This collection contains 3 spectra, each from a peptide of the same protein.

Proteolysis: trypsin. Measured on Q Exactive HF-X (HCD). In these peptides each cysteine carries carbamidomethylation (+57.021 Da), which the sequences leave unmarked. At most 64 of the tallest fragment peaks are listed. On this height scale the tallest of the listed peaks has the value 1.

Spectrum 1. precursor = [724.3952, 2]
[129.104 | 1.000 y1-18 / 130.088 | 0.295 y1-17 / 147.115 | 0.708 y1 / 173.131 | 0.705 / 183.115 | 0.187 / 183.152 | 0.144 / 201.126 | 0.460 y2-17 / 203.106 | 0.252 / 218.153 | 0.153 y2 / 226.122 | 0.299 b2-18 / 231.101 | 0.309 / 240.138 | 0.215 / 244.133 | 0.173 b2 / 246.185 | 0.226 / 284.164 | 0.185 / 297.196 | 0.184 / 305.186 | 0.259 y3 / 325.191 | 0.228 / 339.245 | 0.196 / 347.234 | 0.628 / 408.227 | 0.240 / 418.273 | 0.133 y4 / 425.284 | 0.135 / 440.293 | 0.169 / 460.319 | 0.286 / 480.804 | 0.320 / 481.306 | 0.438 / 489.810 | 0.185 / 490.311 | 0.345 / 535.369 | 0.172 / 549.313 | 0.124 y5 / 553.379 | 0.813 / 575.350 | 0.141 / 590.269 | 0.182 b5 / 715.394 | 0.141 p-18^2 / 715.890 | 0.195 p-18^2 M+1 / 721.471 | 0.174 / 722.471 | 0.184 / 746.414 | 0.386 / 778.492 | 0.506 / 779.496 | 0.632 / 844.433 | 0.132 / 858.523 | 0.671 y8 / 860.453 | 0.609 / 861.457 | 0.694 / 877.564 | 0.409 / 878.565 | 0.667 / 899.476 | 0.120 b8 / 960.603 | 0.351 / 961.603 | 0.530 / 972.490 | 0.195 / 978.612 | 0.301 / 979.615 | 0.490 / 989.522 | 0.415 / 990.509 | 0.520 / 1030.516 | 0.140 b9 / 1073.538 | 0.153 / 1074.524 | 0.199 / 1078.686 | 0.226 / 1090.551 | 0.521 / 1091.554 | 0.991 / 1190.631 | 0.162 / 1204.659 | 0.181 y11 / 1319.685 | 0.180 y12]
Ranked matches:
1) KDSQMPVLMLSAK: 99%
Likely interfering peptide: KPITIPAGVTVTENGNDITVK/3 at m/z 723.08, with y2 246.185, b3 339.245, y3 347.234, b4 440.293, y4 460.319, b5 553.379, y5 575.350, b7 721.471, y7 746.414, b8 778.492, y8 860.453, b9 877.564, b10 978.612, y10 1090.551

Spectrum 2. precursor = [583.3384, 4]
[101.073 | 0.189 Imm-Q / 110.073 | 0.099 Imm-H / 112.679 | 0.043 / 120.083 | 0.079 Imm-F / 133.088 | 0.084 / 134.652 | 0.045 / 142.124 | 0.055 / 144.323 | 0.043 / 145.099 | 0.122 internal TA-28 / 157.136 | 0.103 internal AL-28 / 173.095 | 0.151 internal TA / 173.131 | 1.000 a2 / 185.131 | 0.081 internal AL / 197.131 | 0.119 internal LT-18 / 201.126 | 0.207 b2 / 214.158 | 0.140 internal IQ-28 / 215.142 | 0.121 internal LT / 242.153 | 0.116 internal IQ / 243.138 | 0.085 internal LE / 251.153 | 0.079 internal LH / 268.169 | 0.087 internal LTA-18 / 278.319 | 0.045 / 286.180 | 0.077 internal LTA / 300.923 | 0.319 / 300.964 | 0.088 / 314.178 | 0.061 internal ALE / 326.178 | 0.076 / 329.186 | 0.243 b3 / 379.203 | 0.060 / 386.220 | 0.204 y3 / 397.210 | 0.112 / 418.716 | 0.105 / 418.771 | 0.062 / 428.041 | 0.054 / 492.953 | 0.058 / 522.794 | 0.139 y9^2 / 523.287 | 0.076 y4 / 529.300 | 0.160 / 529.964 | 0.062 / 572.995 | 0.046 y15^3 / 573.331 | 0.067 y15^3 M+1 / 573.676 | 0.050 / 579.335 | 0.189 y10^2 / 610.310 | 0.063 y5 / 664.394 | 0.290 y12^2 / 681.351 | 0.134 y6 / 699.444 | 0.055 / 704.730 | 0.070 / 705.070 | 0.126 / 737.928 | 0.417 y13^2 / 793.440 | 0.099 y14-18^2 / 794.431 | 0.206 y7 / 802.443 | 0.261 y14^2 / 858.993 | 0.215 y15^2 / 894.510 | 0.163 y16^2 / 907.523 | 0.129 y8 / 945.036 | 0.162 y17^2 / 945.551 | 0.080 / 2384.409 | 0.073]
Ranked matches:
1) SIQLTALEFGILHLLASHPNR: 99%

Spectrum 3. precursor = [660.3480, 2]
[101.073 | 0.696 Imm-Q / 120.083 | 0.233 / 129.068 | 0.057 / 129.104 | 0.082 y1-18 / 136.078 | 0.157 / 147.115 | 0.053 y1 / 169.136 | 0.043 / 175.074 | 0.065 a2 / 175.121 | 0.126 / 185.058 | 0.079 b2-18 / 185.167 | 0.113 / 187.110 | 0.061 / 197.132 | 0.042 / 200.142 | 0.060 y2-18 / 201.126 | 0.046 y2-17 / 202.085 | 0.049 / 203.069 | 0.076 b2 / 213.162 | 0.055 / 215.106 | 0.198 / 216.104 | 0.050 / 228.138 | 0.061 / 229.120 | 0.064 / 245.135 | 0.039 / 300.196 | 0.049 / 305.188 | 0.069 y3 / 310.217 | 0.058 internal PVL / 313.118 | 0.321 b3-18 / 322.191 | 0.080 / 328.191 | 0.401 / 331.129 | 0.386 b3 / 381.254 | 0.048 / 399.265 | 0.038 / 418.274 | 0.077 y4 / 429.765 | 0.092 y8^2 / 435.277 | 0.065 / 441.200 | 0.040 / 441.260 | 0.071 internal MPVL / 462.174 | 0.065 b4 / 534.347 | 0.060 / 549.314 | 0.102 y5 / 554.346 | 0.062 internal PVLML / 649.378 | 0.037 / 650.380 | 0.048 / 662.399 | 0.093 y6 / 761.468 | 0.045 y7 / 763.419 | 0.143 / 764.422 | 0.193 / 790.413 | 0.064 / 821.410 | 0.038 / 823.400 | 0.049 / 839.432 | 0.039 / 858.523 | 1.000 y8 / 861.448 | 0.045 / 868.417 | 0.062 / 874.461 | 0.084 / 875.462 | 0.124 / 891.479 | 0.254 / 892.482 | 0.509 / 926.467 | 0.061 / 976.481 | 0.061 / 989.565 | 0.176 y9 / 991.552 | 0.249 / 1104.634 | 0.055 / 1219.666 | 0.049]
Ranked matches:
1) DSQMPVLMLSAK: 99%
Likely interfering peptide: VDLVQNDVLFR/2 at m/z 659.37, with y1 175.121, b2 215.106, y2 322.191, b3 328.191, y3 435.277, y4 534.347, y5 649.378, y6 763.419, y7 891.479

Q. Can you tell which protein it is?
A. DNA-binding response regulator (CKN69_02340, A0A2R8A4P0, Carnobacterium divergens).

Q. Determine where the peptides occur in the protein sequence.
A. KDSQMPVLMLSAK (69-81), DSQMPVLMLSAK (70-81), SIQLTALEFGILHLLASHPNR (152-172).

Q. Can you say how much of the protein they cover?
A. They cover 15% of the protein, 34 of its 229 residues.